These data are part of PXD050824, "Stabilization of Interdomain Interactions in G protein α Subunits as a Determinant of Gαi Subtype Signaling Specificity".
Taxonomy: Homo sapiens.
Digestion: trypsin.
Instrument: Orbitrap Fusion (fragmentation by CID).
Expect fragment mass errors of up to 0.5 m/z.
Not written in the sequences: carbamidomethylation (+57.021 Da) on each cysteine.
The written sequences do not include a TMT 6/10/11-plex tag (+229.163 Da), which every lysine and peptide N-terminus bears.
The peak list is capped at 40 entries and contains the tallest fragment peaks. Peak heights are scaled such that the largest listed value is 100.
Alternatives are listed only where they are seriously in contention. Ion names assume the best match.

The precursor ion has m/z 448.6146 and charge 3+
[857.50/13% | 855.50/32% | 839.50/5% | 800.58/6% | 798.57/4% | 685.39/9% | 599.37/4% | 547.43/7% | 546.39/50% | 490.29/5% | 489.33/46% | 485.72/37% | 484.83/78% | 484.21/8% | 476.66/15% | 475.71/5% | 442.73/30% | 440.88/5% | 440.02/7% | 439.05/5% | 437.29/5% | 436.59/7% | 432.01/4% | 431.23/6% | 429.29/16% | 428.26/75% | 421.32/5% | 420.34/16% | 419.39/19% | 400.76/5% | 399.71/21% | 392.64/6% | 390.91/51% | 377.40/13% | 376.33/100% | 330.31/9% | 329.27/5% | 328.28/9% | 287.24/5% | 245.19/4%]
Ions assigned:
  376.33 y1
  489.33 y2
  245.19 y2^2+
  546.39 y3
  330.31 y4^2+
  685.39 b5
  798.57 b6
  399.71 b6^2+
  855.50 b7
  428.26 b7^2+
  484.83 b8^2+
  390.91 b6-H2O^2+
  419.39 b7-H2O^2+
  442.73 parent-H2O^3+
  377.40 y1 13C
  490.29 y2 13C
  547.43 y3 13C
Leading candidate: DVGPSLGLK
Conf.: 98%
Not ruled out: none found
PTMs: only the fixed ones
Elemental formula: C55[13C]8H108N12[15N]2O17
Precursor mass error: -0.5 ppm
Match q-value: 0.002
Taxon: Homo sapiens
Precursor neutral mass: 1342.822 Da